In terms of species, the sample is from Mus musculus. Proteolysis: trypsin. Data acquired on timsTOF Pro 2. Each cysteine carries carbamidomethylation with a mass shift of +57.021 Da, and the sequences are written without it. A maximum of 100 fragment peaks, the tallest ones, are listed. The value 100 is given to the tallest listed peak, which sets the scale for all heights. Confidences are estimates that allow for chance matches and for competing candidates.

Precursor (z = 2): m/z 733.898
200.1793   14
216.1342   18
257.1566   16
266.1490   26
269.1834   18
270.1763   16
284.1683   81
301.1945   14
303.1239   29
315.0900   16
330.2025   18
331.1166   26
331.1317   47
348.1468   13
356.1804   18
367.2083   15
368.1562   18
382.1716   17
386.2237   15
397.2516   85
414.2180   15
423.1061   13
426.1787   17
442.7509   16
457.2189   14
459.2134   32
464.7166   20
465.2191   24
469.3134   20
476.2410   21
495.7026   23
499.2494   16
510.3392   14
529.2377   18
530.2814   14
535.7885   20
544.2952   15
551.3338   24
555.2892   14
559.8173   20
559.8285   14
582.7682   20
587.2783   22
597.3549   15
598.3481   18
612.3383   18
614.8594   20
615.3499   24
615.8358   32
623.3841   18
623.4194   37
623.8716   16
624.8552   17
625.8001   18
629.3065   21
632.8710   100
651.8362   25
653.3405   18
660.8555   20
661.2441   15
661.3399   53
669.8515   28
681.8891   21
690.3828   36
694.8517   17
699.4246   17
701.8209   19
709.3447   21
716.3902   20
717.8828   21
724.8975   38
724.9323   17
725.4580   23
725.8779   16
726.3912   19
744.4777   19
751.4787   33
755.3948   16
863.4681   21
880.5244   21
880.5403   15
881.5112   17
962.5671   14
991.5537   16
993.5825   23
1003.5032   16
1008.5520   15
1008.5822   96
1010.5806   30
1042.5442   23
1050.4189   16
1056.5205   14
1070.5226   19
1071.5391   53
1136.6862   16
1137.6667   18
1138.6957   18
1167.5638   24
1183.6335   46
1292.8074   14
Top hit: SDQKQEQLLLHK
Assignment confidence: 99%
PTMs: none
Chemical formula: C63H107N19O21
Monoisotopic mass: 1465.7889 Da
Bonds covered: 11 of 11
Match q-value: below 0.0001
Protein's organism: Mus musculus
Neutral mass: 1465.781 Da
Interpreted peaks: 632.8710: y10^2; 1008.5822: y8; 397.2516: y3; 284.1683: y2; 1183.6335: b10; 724.8975: precursor-18^2; 623.4194: y5; 690.3828: y11^2; 751.4787: y6; 459.2134: b4; 303.1239: a3; 651.8362: b11-18^2; 587.2783: b5; 880.5244: y7; 660.8555: b11^2; 623.8716: y10-18^2; 1136.6862: y9; 499.2494: int(QEQL); 991.5537: y8-17; 559.8285: y9-18^2; 510.3392: y4